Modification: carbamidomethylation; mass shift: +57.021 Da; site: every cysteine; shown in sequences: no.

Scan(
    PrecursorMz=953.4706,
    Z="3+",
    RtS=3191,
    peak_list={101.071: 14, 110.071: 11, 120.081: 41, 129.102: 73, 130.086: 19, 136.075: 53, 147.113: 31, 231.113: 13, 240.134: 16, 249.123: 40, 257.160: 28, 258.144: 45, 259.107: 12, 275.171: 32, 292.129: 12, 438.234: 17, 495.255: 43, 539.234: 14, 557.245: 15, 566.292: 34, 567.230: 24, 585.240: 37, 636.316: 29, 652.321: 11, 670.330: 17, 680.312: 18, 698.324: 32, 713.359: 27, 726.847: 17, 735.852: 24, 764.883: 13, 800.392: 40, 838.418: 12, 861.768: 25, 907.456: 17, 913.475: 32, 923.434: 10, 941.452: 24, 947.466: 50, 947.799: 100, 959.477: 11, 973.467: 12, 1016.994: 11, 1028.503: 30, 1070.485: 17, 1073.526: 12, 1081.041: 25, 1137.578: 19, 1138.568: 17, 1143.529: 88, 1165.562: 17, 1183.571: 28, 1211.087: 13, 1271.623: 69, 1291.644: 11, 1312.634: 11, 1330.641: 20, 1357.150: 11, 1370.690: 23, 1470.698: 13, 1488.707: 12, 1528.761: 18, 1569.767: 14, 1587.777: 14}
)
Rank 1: EFGGGHIKDELFGTVKDDLSFAGYQK (confidence 0.99)
Modifications: none
Theoretical neutral mass: 2857.3923 Da
Error: -0.8 ppm
Matched intensity: 91%
Cleavages seen: 20 of 25
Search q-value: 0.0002
Source protein: Twinfilin-2 (TWF2, Q6IBS0)
Organism: Homo sapiens
Order not fixed by the main ion series: E1-F2, G3-H6, G13-T14
Assignments: 947.799 [parent-NH3+++], 1143.529 [y10+], 129.102 [y1-H2O+], 1271.623 [y11+], 136.075 [imm(Y)], 947.466 [parent-H2O+++], 258.144 [y2-NH3+], 495.255 [y4+], 120.081 [imm(F)], 800.392 [y7+], 249.123 [a2+], 585.240 [b6+], 566.292 [y5+], 275.171 [y2+], 698.324 [b7+], 913.475 [y8+], 147.113 [y1+], 1028.503 [y9+], 636.316 [y11++], 1183.571 [b11+], 257.160 [y2-H2O+], 713.359 [y6+], 1081.041 [y19++], 567.230 [b6-H2O+], 735.852 [b14-H2O++], 941.452 [b9+], 1370.690 [y12+], 1330.641 [b12+], 130.086 [y1-NH3+], 1137.578 [y20++], 1528.761 [y14+], 680.312 [b7-H2O+], 1070.485 [b10+], 670.330 [a7+], 438.234 [y3+], 1165.562 [b11-H2O+], 557.245 [a6+], 1587.777 [b15+], 1569.767 [b15-H2O+], 101.071 [imm(Q)], 1211.087 [b23++], 764.883 [y14++], 1470.698 [b14-H2O+], 973.467 [b18++], 1488.707 [b14+], 292.129 [int. YQ], 259.107 [b2-H2O+], 838.418 [y15++], 1073.526 [b20++], 1312.634 [b12-H2O+], 1291.644 [y24++], 110.071 [imm(H)], 959.477 [y17++], 1016.994 [y18++], 923.434 [b9-H2O+]

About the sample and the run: The material is from Homo sapiens. Conditions of this sample: material: right atrium biopsy; clinical group: mitral valve regurgitation; fraction: 11. The digestion used trypsin. Fragmentation was carried out by HCD, with Q Exactive as the instrument.